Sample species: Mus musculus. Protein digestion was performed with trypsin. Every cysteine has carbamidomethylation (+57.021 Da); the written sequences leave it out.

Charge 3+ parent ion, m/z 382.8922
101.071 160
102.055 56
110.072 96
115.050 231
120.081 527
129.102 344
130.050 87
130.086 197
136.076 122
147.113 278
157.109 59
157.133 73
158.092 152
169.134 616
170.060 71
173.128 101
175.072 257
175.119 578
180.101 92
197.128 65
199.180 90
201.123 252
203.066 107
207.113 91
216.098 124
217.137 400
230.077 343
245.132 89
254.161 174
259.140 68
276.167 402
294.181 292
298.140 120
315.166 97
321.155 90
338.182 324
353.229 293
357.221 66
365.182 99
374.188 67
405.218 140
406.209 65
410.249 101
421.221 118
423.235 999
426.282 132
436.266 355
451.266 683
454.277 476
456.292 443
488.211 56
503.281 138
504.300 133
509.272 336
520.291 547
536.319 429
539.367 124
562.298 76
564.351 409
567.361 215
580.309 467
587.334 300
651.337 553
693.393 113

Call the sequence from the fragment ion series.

The precursor ion at m/z 382.8922 carries charge 3+, so its neutral mass is 1145.655 Da.

y ladder from the C-terminus, baseline water + proton = 19.018:
y1 147.113: +128.095 = K
y2 294.181: +147.068 = F
y4 509.272: +215.091 = a gap (could be N + T, or Q + S, in either order)
y5 580.309: +71.037 = A
y6 693.393: +113.084 = L/I
Last y -> MH+ (whole peptide): 453.27 = unidentified residues

We read the b series from the N-terminus, starting from a proton (1.007):
b2 254.161: +253.154 = a gap (could be P + R, in either order)
b3 353.229: +99.068 = V
b4 454.277: +101.048 = T
b5 567.361: +113.084 = L/I

These singly charged ions give only part of the sequence: {253.154}VTLA{215.091}FK. Mass does not tell L from I, so L stands for either.

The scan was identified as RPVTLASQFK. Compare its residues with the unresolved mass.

Gap 253.154 -> RP (253.154)
Gap 215.091 -> SQ (215.091)
Calculated mass 1145.656 Da; observed 1145.655 Da.

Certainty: high, 99%
Annotation: 101.071 imm. Q; 120.081 imm. F; 129.102 y1-H2O; 130.086 y1-NH3; 147.113 y1; 254.161 b2; 294.181 y2; 353.229 b3; 405.218 y3-NH3; 426.282 a4; 436.266 b4-H2O; 454.277 b4; 509.272 y4; 539.367 a5; 562.298 y5-H2O; 567.361 b5; 580.309 y5; 693.393 y6